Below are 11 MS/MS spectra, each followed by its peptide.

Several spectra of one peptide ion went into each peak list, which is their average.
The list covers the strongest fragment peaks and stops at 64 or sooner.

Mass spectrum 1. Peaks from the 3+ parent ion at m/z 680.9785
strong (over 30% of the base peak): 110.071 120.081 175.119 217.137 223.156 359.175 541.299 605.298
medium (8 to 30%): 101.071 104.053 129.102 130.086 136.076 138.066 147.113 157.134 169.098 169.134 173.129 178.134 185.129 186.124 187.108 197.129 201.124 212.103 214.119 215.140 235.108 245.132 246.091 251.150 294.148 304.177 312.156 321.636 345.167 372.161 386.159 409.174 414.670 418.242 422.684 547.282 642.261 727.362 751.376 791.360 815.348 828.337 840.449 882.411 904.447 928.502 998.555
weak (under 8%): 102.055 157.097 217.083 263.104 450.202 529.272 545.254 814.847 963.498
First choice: HIAAPNETVSTMGFEAATR and a potassium ion in place of a proton (+37.956 Da), position not fixed by the fragments, fairly confident
Protein match: Beta-ketoacyl-[acyl-carrier-protein] synthase III (fabH, P0A6R0)
Protein positions: 43-61
Assignments:
  175.119 y_1 +R
  418.242 y_4 +AAT
  547.282 y_5 +E
  751.376 y_7 +GF
  882.411 y_8 +M
  251.150 b_2 +HI
  386.159 b_7++
  529.272 y_5-H2O
  304.177 b_3-H2O
  294.148 b_6-NH3++
  223.156 a_2
  102.055 imm. E
  104.053 imm. M
  110.071 imm. H
  120.081 imm. F

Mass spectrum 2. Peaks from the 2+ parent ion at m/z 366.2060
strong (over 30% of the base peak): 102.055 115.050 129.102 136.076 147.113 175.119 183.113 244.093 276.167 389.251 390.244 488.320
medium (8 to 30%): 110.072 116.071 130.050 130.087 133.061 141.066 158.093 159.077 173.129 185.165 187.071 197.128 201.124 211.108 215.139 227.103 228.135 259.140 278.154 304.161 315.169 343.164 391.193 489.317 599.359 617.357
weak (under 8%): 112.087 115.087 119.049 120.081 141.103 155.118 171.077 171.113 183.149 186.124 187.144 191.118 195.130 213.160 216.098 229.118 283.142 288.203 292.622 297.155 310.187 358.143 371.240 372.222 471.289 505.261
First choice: GGEVLTR, confident
PTMs: none
Matched intensity: 46%
Protein match: Aerobic glycerol-3-phosphate dehydrogenase (glpD, P13035)
Protein positions: 163-169
Stretches of unproven order: none
Assignments:
  175.119 y_1 +R
  276.167 y_2 +T
  389.251 y_3 +L
  488.320 y_4 +V
  617.357 y_5 +E
  115.050 b_2 +GG
  244.093 b_3 +E
  343.164 b_4 +V
  158.093 y_1-NH3
  259.140 y_2-NH3
  371.240 y_3-H2O
  372.222 y_3-NH3
  471.289 y_4-NH3
  216.098 a_3
  315.169 a_4
  102.055 imm. E
  112.087 imm. R-NH3
  489.317 y_4 isotope

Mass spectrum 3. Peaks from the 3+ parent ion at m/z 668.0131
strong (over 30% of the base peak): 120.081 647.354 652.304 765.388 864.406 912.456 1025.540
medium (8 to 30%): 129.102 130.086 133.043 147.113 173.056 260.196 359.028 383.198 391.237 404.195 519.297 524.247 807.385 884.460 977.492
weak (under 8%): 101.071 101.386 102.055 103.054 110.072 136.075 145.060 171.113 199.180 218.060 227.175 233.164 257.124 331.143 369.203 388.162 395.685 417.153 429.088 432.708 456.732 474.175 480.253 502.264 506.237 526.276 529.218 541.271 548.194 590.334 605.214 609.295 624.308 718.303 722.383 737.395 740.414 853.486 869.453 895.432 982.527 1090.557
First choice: (+43.01)-EITHQLFLLGC(+57.02)GAQMLK, confident
PTMs: carbamylation on the N-terminus and carbamidomethylation on C11
Matched intensity: 89%
Protein match: Putative acyl-CoA dehydrogenase AidB (aidB, P33224)
Protein positions: 484-500
Stretches of unproven order: I2-H4
Assignments:
  147.113 y_1 +K
  260.196 y_2 +L
  391.237 y_3 +M
  519.297 y_4 +Q
  590.334 y_5 +A
  647.354 y_6 +G
  807.385 y_7 +C(+57.02)
  404.195 y_7++
  864.406 y_8 +G
  432.708 y_8++
  977.492 y_9 +L
  173.056 b_1 +(+43.01)-E
  524.247 b_4 +ITH
  652.304 b_5 +Q
  765.388 b_6 +L
  383.198 b_6++
  912.456 b_7 +F
  456.732 b_7++
  1025.540 b_8 +L
  129.102 y_1-H2O
  130.086 y_1-NH3
  502.264 y_4-NH3
  395.685 y_7-NH3++
  506.237 b_4-H2O
  895.432 b_7-NH3
  145.060 a_1
  624.308 a_5
  737.395 a_6
  884.460 a_7
  171.113 internal LG
  199.180 internal LL-CO
  218.060 internal GC(+57.02)
  227.175 internal LL
  257.124 internal GAQ
  331.143 internal LGC(+57.02)
  388.162 internal LGC(+57.02)G
  417.153 internal C(+57.02)GAQ
  480.253 internal ITHQ
  526.276 internal HQLF
  101.071 imm. Q
  102.055 imm. E
  110.072 imm. H
  120.081 imm. F
  133.043 imm. C(cam)

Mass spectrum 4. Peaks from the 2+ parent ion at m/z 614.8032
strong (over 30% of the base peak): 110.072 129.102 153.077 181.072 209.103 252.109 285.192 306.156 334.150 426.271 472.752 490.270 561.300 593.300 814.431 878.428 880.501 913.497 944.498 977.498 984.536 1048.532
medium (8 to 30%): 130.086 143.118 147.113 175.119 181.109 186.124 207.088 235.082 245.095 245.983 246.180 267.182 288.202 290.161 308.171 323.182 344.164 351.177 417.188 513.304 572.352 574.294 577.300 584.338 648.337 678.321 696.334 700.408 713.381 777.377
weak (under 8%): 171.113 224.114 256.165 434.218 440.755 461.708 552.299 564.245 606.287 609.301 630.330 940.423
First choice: (+43.01)-HAVTEASPM(+15.99)VK, fairly confident
PTMs: carbamylation on the N-terminus and oxidation on M9
Matched intensity: 54%
Protein match: Small ribosomal subunit protein bS6 (rpsF, P02358)
Protein positions: 94-104
Stretches of unproven order: P8-M9
Assignments:
  147.113 y_1 +K
  246.180 y_2 +V
  490.270 y_4 +PM(+15.99)
  577.300 y_5 +S
  648.337 y_6 +A
  777.377 y_7 +E
  878.428 y_8 +T
  977.498 y_9 +V
  1048.532 y_10 +A
  181.072 b_1 +(+43.01)-H
  252.109 b_2 +A
  351.177 b_3 +V
  129.102 y_1-H2O
  130.086 y_1-NH3
  426.271 y_4-CH4SO
  513.304 y_5-CH4SO
  584.338 y_6-CH4SO
  630.330 y_6-H2O
  713.381 y_7-CH4SO
  814.431 y_8-CH4SO
  913.497 y_9-CH4SO
  984.536 y_10-CH4SO
  434.218 b_4-H2O
  153.077 a_1
  224.114 a_2
  323.182 a_3
  606.287 precursor-NH3++
  344.164 internal PM(+15.99)V
  110.072 imm. H

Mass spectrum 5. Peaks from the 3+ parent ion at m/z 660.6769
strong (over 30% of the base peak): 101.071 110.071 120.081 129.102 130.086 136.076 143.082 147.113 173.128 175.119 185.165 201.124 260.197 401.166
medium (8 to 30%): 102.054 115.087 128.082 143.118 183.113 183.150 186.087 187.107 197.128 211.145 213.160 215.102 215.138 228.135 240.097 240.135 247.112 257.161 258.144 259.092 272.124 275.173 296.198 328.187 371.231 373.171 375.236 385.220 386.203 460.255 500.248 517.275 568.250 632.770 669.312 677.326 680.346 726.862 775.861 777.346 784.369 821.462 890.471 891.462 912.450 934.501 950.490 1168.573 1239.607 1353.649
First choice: LSIVDVNAGAQPLYNQQK, carrying a sodium ion in place of a proton (+21.982 Da) at an undetermined site, fairly confident
Protein match: Asparagine synthetase B [glutamine-hydrolyzing] (asnB, P22106)
Protein positions: 51-68
Assignments:
  147.113 y_1 +K
  275.173 y_2 +Q
  517.275 y_4 +NQ
  680.346 y_5 +Y
  890.471 y_7 +PL
  784.369 y_14++
  201.124 b_2 +LS
  891.462 b_9
  129.102 y_1-H2O
  130.086 y_1-NH3
  257.161 y_2-H2O
  258.144 y_2-NH3
  385.220 y_3-H2O
  386.203 y_3-NH3
  500.248 y_4-NH3
  775.861 y_14-NH3++
  183.113 b_2-H2O
  296.198 b_3-H2O
  173.128 a_2
  101.071 imm. Q
  136.076 imm. Y

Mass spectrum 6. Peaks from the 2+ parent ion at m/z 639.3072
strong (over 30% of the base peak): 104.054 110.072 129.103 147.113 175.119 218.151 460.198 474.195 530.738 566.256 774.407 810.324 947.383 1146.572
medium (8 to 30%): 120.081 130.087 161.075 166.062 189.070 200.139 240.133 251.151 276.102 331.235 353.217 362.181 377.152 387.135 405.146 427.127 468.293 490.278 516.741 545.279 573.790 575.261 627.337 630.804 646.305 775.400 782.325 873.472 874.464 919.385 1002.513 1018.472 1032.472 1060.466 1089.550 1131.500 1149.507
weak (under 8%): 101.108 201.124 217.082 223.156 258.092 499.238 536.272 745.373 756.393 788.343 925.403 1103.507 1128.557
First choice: MGSEVFHHLAK with a sodium ion in place of a proton (+21.982 Da); the site is not settled, confident
Protein match: Enolase (eno, P0A6P9)
Protein positions: 185-195
Assignments:
  147.113 y_1 +K
  218.151 y_2 +A
  331.235 y_3 +L
  468.293 y_4 +H
  1002.513 y_8
  1089.550 y_9 +S
  545.279 y_9++
  1146.572 y_10 +G
  573.790 y_10++
  189.070 b_2 +MG
  276.102 b_3 +S
  427.127 b_4 +E(+21.98)
  810.324 b_7 +VFH
  947.383 b_8 +H
  474.195 b_8++
  1060.466 b_9 +L
  530.738 b_9++
  1131.500 b_10 +A
  566.256 b_10++
  129.103 y_1-H2O
  130.087 y_1-NH3
  200.139 y_2-H2O
  201.124 y_2-NH3
  536.272 y_9-H2O++
  1128.557 y_10-H2O
  258.092 b_3-H2O
  161.075 a_2
  782.325 a_7
  919.385 a_8
  1032.472 a_9
  1103.507 a_10
  223.156 internal HL-CO
  251.151 internal HL
  101.108 imm. K
  104.054 imm. M
  110.072 imm. H
  120.081 imm. F

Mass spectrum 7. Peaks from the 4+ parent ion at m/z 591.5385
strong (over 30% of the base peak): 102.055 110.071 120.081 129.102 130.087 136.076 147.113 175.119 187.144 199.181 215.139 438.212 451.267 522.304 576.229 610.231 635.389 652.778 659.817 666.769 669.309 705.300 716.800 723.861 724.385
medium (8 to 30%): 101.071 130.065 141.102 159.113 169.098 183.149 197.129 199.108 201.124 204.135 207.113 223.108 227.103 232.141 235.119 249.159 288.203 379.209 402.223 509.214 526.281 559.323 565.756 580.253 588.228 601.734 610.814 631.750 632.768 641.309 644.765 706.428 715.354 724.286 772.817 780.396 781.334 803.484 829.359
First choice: IPTAEYQNFTEVEPALAYLR with a potassium ion in place of a proton (+37.956 Da) (unlocalised), fairly confident
Protein match: Phosphoribosylamine--glycine ligase (purD, P15640)
Protein positions: 117-136
Assignments:
  175.119 y_1 +R
  288.203 y_2 +L
  451.267 y_3 +Y
  522.304 y_4 +A
  635.389 y_5 +L
  706.428 y_6 +A
  803.484 y_7 +P
  723.861 y_12++
  641.309 y_11-H2O++
  183.149 a_2
  101.071 imm. Q
  102.055 imm. E
  120.081 imm. F
  136.076 imm. Y

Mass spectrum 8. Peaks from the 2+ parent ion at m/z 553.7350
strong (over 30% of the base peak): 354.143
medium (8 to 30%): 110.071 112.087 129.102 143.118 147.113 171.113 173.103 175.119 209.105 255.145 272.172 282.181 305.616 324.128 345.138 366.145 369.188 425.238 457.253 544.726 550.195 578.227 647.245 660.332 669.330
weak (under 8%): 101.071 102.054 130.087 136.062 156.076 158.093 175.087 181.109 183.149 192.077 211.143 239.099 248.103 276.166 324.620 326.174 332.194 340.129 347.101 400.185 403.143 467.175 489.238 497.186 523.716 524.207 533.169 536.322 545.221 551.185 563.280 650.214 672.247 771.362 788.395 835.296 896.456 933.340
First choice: LGGGDPDANPR with a potassium ion in place of a proton (+37.956 Da) (unlocalised), confident
Protein match: Probable transcriptional regulatory protein YebC (yebC, P0A8A0)
Protein positions: 38-48
Assignments:
  175.119 y_1 +R
  272.172 y_2 +P
  457.253 y_4 +AN
  305.616 y_5++ +D(+37.96)
  354.143 y_6++ +P
  497.186 y_10++
  171.113 b_2 +LG
  400.185 b_5 +GGD
  650.214 b_7 +PD(+37.96)
  835.296 b_9 +AN
  158.093 y_1-NH3
  255.145 y_2-NH3
  369.188 y_3-NH3
  345.138 y_6-H2O++
  403.143 y_7-NH3++
  143.118 a_2
  544.726 precursor-H2O++
  545.221 precursor-NH3++
  533.169 internal PD(+37.96)ANP
  112.087 imm. R-NH3

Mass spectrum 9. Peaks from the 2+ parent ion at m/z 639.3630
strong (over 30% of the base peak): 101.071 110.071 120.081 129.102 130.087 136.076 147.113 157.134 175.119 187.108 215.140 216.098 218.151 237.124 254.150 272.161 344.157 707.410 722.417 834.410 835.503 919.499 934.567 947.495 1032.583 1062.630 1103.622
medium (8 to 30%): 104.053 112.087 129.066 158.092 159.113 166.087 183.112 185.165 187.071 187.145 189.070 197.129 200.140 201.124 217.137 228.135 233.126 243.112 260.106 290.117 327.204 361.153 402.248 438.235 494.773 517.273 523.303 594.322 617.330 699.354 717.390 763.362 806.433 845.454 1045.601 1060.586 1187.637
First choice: TNQVLGQALLAK, carrying a sodium ion in place of a proton (+21.982 Da) at an undetermined site, fairly confident
Protein match: Tryptophan synthase beta chain (trpB, P0A879)
Protein positions: 88-99
Assignments:
  722.417 y_7
  835.503 y_8 +L
  934.567 y_9 +V
  1062.630 y_10 +Q
  216.098 b_2 +TN
  344.157 b_3 +Q
  1045.601 y_10-NH3
  523.303 y_10-NH3++
  101.071 imm. Q

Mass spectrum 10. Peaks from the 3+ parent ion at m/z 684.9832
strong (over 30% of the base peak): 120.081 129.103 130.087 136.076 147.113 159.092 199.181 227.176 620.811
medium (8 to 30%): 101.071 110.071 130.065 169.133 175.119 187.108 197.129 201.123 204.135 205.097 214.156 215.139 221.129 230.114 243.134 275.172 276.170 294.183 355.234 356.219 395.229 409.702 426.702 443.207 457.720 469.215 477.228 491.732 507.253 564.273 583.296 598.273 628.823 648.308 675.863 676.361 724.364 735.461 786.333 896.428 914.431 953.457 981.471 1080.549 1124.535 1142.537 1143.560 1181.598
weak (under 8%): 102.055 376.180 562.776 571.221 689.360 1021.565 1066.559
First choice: LIQLMNETVDGDYQTFK, carrying a potassium ion in place of a proton (+37.956 Da) at an undetermined site, fairly confident
Protein match: Pyruvate dehydrogenase E1 component (aceE, P0AFG8)
Protein positions: 311-327
Assignments:
  147.113 y_1 +K
  294.183 y_2 +F
  395.229 y_3 +T
  227.176 b_2 +LI
  355.234 b_3 +Q
  129.103 y_1-H2O
  130.087 y_1-NH3
  276.170 y_2-H2O
  199.181 a_2
  101.071 imm. Q
  102.055 imm. E
  120.081 imm. F
  136.076 imm. Y

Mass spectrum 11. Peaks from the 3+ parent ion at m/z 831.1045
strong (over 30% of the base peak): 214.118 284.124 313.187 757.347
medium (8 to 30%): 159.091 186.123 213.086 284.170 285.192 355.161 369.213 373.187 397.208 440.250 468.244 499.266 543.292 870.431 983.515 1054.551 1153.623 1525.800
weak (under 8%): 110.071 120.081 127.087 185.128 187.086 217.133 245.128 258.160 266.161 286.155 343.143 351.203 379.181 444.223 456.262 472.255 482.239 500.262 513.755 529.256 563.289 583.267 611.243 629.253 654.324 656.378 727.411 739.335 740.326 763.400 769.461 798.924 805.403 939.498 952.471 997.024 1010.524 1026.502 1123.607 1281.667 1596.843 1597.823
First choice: (+43.01)-GIVWPDAIAPFQVAILPMNMHK, confident
PTMs: carbamylation on the N-terminus
Matched intensity: 84%
Protein match: Proline--tRNA ligase (proS, P16659)
Protein positions: 464-485
Stretches of unproven order: G1-I2, P5-I8, P10-F11, P17-M18, N19-M20, H21-K22
Assignments:
  284.170 y_2 +HK
  529.256 y_4 +NM
  757.347 y_6 +PM
  379.181 y_6++
  870.431 y_7 +L
  983.515 y_8 +I
  1054.551 y_9 +A
  1153.623 y_10 +V
  1281.667 y_11 +Q
  1525.800 y_13 +PF
  763.400 y_13++
  1596.843 y_14 +A
  798.924 y_14++
  997.024 y_18++
  214.118 b_2 +(+43.01)-GI
  313.187 b_3 +V
  499.266 b_4 +W
  266.161 y_2-H2O
  397.208 y_3-H2O
  740.326 y_6-NH3
  939.498 y_17-H2O++
  186.123 a_2
  285.192 a_3
  185.128 internal AI
  213.086 internal PD
  217.133 internal PF-CO
  245.128 internal PF
  258.160 internal VW-CO
  284.124 internal PDA
  286.155 internal VW
  343.143 internal PMN
  373.187 internal PFQ
  444.223 internal APFQ
  468.244 internal PDAIA
  472.255 internal PFQV
  543.292 internal PFQVA
  611.243 internal PMNMH
  656.378 internal PFQVAI
  110.071 imm. H
  120.081 imm. F
  159.091 imm. W
  500.262 b_4 isotope
  1597.823 y_14 isotope

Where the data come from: Sample source (organism): Escherichia coli. Method used for fragmentation: HCD.